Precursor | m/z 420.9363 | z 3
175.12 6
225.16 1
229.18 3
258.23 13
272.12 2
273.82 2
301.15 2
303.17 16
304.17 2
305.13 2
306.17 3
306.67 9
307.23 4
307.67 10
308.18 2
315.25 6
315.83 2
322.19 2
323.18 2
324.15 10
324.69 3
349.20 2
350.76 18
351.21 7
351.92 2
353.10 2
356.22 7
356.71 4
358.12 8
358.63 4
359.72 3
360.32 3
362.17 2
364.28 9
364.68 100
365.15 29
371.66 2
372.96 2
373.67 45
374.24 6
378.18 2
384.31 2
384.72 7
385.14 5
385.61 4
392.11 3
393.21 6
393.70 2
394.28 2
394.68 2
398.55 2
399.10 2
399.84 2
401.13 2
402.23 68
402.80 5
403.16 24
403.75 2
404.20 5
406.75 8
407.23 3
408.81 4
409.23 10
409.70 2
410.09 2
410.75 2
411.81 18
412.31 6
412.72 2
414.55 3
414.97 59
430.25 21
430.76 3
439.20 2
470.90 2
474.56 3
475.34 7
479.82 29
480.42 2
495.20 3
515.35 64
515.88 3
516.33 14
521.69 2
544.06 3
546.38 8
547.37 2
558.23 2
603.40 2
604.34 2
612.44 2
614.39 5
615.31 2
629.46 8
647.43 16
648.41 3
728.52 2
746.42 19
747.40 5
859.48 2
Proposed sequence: [TMTpro]-AGLTVLLGGR
Estimated probability: 0.99
Formula: C50[13C]7H102N14[15N]2O15
Precursor mass error: -1.2 ppm
Protein: Response regulator transcription factor (J4032_05425, A0ABY3WEP0)
Residues: 68-77
Residues the ladder does not order: A1-L3, L7-G9
Annotation:
y1	175.12
y4	402.23
y5^2	258.23
y6	614.39
y6^2	307.67
y7^2	358.12
b3	546.38
b4	647.43
b5	746.42
b5^2	373.67
b6^2	430.25
b4-H2O	629.46
b5-H2O^2	364.68
y5 or b8^2	515.35
b3 M+1	547.37
y6 M+1	615.31
b4 M+1	648.41
b5 M+1	747.40

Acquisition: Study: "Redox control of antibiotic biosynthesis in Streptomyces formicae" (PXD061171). In terms of species, the sample is from Streptomyces formicae. Digestion: trypsin. MS instrument: Orbitrap Eclipse | fragmentation: CID. Fragment tolerance: 0.5 m/z.